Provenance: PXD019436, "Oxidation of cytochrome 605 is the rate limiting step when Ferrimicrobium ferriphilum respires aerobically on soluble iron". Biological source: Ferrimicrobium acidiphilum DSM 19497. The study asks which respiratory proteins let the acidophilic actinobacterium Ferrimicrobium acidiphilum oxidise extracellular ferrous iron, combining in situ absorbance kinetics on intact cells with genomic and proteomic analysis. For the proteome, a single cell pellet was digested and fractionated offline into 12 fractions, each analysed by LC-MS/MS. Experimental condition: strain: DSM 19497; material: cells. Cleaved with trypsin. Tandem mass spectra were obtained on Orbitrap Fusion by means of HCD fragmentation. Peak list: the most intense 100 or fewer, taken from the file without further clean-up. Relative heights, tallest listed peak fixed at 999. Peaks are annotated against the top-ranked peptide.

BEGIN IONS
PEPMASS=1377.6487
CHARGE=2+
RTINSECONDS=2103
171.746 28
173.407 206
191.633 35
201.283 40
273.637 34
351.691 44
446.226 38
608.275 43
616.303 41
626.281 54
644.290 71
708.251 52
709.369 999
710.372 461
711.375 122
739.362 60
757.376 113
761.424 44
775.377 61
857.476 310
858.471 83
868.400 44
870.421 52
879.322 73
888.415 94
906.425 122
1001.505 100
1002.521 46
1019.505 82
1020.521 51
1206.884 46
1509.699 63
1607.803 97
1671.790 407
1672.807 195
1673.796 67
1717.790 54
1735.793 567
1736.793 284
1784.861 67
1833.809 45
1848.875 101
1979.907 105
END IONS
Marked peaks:
ion	m/z
b7-H2O	644.290
b8-H2O	757.376
b8	775.377
y8	857.476
y8+i	858.471
y16²⁺	868.400
b9-H2O	888.415
b9	906.425
b10-H2O	1001.505
b10	1019.505
y14	1509.699
y16-CH4SO	1671.790
y16-CH4SO+i	1672.807
y16-CH4SO+2i	1673.796
y16-H2O	1717.790
y16	1735.793
y16+i	1736.793
y17	1848.875
y18	1979.907
Best hit: TTDVTGSIMLPEGTEM(+15.99)AM(+15.99)PGDNITIK
Confidence: uncertain, 60%
Measured neutral mass: 2753.283 Da